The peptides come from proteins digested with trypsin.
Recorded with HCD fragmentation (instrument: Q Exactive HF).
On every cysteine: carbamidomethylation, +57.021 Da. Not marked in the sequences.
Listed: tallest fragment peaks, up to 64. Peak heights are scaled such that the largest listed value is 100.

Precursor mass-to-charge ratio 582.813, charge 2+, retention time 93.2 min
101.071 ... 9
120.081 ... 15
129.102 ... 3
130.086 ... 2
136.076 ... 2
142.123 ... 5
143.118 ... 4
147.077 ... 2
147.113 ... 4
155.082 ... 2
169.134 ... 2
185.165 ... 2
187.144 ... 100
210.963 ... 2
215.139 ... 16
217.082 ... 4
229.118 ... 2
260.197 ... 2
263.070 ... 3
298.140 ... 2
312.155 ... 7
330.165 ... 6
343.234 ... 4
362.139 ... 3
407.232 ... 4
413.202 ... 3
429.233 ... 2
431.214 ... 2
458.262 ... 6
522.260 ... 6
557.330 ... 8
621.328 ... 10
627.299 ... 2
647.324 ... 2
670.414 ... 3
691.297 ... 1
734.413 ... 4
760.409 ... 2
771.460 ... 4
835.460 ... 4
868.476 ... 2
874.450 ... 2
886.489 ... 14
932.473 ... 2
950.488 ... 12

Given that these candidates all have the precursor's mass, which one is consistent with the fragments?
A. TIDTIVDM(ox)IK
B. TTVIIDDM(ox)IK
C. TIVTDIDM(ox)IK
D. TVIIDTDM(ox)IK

Chosen: A (TIDTIVDM(ox)IK). The counts of b and y ions that match are 11 for A, 4 for B, 6 for C and 5 for D.

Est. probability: 99%
Peak labels:
147.113	y1+
260.197	y2+
407.232	y3+
522.260	y4+
621.328	y5+
734.413	y6+
835.460	y7+
950.488	y8+
215.139	b2+
330.165	b3+
431.214	b4+
129.102	y1-H2O+
130.086	y1-NH3+
343.234	y3-CH4SO+
458.262	y4-CH4SO+
557.330	y5-CH4SO+
670.414	y6-CH4SO+
771.460	y7-CH4SO+
886.489	y8-CH4SO+
932.473	y8-H2O+
312.155	b3-H2O+
413.202	b4-H2O+
187.144	a2+
217.082	internal DT
229.118	internal ID
263.070	internal DM(ox)
362.139	internal VDM(ox)
429.233	internal DTIV